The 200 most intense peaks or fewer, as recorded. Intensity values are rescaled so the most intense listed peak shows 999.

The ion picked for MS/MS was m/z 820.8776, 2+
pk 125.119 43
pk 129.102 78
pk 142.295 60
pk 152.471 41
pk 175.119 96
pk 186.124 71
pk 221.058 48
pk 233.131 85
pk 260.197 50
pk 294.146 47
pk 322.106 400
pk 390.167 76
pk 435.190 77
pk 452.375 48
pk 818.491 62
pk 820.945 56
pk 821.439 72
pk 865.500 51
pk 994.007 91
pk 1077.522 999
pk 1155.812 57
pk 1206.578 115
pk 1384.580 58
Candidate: SSM[Oxidation]IEPYLQDENAK
ID confidence: weak
Observed mass: 1639.741 Da
Peak identities: 1077.522 y9; 1206.578 y10 +E; 322.106 b3 +SSM[Oxidation]; 435.190 b4 +I; 129.102 y1-H2O; 390.167 int M[Oxidation]IE

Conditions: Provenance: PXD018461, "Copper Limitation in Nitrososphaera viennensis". The sample originates from Nitrososphaera viennensis EN76. Sample conditions: strain: EN76; material: cells; treatment: copper limitation (TETA chelator); time: 13 days; extract: TRIzol protein extract. Protein cleavage by trypsin. For these measurements the instrument was Q Exactive Plus. Multiply charged fragments may be listed at their singly charged m/z, since the data were charge-deconvoluted.